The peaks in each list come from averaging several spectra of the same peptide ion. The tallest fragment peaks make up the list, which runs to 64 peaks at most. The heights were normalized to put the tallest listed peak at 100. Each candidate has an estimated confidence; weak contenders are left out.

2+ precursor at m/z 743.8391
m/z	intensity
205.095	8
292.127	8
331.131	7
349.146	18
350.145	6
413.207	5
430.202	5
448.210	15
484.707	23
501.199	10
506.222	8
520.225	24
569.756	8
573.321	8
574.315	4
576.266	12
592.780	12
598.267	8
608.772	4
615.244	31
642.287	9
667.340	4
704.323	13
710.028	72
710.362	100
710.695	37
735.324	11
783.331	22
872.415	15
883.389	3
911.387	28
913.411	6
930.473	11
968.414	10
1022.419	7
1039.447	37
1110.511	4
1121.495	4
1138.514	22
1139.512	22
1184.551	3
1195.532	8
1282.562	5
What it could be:
  SHFENPAQGAVGSW	firm
PTMs: none | Formula: C66H91N19O21 | Theoretical neutral mass: 1485.6637 Da | Matched intensity: 58%
Annotated peaks:
1039.447	b10
615.244	b5
911.387	b8
520.225	b10^2
484.707	b9^2
1139.512	b11 13C
783.331	b7
1138.514	b11
349.146	y3
872.415	y9
448.210	y4
704.323	y7
576.266	y6
735.324	precursor-NH3^2
968.414	b9
501.199	b4
292.127	y2
1195.532	b12
569.756	b11^2
205.095	y1
598.267	b12^2
1022.419	b10-NH3
331.131	y3-H2O
350.145	y3 13C
430.202	y4-H2O
1282.562	b13
1110.511	a11
1121.495	b11-NH3
883.389	a8

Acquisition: The sample was sourced from Zea mays. Which fragmentation method? CID.